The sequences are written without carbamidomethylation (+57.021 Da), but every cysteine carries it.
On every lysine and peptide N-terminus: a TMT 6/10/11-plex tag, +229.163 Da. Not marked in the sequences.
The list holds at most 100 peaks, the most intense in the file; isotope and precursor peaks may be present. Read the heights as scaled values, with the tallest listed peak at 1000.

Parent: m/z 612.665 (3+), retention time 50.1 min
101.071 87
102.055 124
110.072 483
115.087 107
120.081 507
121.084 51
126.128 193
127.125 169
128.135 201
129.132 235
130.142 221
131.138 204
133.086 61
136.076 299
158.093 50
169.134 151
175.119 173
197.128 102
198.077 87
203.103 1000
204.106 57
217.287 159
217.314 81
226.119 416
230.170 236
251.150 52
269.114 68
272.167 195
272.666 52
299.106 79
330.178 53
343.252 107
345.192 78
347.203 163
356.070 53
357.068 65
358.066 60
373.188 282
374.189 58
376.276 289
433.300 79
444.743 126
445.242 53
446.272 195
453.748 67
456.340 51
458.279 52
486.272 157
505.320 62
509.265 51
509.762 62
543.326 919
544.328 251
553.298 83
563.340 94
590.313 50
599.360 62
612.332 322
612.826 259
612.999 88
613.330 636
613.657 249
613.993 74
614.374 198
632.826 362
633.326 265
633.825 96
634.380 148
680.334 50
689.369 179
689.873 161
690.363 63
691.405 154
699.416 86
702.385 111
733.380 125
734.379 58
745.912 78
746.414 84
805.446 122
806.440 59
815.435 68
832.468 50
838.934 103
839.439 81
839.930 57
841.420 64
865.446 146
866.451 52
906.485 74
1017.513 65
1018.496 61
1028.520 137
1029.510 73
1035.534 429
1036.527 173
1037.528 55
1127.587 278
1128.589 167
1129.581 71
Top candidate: LGYAGNTEPQFIIPS, 0.99
Molecular formula: C82[13C]4H131N18[15N]O25; Explained intensity: 37%; Cleavages seen: 8 of 14; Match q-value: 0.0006; Neutral mass: 1834.973 Da
Fragment ions: 203.103 -> y(2) | 120.081 -> imm F | 1035.534 -> b(8) | 136.076 -> imm Y | 373.188 -> int PQF | 1127.587 -> y(10)-H2O | 230.170 -> cleaved tag | 129.132 -> tag reporter | 130.142 -> tag reporter | 131.138 -> tag reporter | 128.135 -> tag reporter | 126.128 -> tag reporter | 127.125 -> tag reporter | 1128.589 -> y(10)-H2O isotope | 486.272 -> int PQFI | 691.405 -> b(5) | 634.380 -> b(4) | 102.055 -> imm E | 805.446 -> b(6) | 343.252 -> b(1) | 563.340 -> b(3) | 101.071 -> imm Q | 906.485 -> b(7) | 1017.513 -> b(8)-H2O | 599.360 -> int PQFII | 1018.496 -> b(8)-NH3 | 374.189 -> int PQF isotope | 204.106 -> y(2) isotope | 121.084 -> imm F isotope

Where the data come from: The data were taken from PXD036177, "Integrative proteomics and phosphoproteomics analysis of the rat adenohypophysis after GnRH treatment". organism=Rattus norvegicus. Experimental condition: material: adenohypophysis; multiplexed conditions: negative control and GnRH (gonadorelin) treated. The proteins were cleaved with trypsin. MS2 spectra: HCD, acquired on Q Exactive HF.